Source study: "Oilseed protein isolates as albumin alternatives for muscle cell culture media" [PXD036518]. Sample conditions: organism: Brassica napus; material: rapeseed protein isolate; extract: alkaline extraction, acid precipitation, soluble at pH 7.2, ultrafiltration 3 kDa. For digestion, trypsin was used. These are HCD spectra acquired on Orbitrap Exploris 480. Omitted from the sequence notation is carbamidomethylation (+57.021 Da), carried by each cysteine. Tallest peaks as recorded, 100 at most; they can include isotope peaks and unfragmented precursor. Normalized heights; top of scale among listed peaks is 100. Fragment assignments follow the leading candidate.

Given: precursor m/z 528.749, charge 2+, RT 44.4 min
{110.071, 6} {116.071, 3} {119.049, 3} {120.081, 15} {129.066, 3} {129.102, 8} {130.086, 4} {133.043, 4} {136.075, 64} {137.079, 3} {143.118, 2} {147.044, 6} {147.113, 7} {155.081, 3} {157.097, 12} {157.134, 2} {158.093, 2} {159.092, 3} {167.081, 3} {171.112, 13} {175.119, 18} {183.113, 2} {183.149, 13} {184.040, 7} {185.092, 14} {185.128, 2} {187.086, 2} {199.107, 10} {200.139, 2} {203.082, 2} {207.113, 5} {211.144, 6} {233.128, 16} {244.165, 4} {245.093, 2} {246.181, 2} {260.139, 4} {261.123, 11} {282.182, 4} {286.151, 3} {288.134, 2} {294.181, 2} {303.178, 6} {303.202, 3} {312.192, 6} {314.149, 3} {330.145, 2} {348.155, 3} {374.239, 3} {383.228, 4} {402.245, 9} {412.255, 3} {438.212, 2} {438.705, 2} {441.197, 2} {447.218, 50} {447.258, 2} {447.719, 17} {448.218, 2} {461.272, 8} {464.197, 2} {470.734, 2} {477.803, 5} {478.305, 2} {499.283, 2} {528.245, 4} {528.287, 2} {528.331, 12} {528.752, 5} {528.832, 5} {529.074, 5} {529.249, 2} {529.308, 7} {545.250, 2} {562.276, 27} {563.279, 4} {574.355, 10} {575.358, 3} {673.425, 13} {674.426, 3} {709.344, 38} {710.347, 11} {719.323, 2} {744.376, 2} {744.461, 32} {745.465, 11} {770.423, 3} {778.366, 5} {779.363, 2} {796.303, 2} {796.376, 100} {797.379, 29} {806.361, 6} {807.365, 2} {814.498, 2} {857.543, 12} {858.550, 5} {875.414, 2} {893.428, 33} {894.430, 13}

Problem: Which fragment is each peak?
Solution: y1 +R (175.12), y2 +Q (303.18), y3 +V (402.25), y4 +C (562.28), y5 +F (709.34), y6 +S (796.38), y7 +P (893.43), y7++ (447.22), b2 +YP (261.12), b3 +S (348.16), y1-NH3 (158.09), y2-NH3 (286.15), y4-NH3 (545.25), y6-H2O (778.37), y7-H2O (875.41), y7-H2O++ (438.21), y7-NH3++ (438.71), b3-H2O (330.15), a2 (233.13), p++ (528.75), int PS-CO (157.10), int PS-H2O (167.08), int PS (185.09), F immonium (120.08), C(cam) immonium (133.04), Y immonium (136.08), Y immonium 13C (137.08), y7++ 13C (447.72), y7++ 13C2 (448.22), p++ 13C (529.25), y4 13C (563.28), y5 13C (710.35), y6-H2O 13C (779.36), y6 13C (797.38), y7 13C (894.43)

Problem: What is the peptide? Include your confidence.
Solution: YPSFCVQR
Estimated confidence: confident

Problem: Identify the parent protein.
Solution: Defensin-like protein 4 (P80301, Brassica napus), residues 22 to 29 (other genes whose proteins hold it: 4).

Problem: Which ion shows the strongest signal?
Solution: The signal at m/z 796.376 corresponds to y6, namely the last 6 residues (SFCVQR), charge 1+.

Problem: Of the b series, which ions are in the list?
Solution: b2 and b3.